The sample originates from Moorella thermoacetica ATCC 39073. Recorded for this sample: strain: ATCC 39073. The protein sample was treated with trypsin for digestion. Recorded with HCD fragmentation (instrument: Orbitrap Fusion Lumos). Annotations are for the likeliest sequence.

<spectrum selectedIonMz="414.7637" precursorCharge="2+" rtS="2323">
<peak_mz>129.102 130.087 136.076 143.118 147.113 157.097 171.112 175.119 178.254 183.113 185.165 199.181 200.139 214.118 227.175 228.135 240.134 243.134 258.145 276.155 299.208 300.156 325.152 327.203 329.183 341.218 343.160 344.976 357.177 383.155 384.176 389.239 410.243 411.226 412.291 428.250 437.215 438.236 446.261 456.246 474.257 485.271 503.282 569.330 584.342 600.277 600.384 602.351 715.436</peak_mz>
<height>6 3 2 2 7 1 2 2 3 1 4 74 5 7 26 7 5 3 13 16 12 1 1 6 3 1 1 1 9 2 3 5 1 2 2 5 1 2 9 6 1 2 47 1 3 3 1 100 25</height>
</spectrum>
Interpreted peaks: 147.113: y1+ +K | 276.155: y2+ +E | 389.239: y3+ +L | 446.261: y4+ +G | 503.282: y5+ +G | 602.351: y6+ +V | 715.436: y7+ +L | 227.175: b2+ +LL | 129.102: y1-H2O+ | 130.087: y1-NH3+ | 258.145: y2-H2O+ | 428.250: y4-H2O+ | 485.271: y5-H2O+ | 584.342: y6-H2O+ | 199.181: a2+ | 143.118: int(GL-CO) | 157.097: int(VG) | 171.112: int(GL) | 214.118: int(VGG) | 228.135: int(GGL) | 243.134: int(LE) | 300.156: int(GLE) | 327.203: int(LVGG) | 357.177: int(GGLE)
Possible peptides: {"LLVGGLEK": "confident"}
Mods: none | Calculated monoisotopic mass: 827.5117 Da | Precursor mass error: +1.4 ppm | Matched intensity: 85% | Precursor neutral mass: 827.513 Da | Order not shown by the fragments: none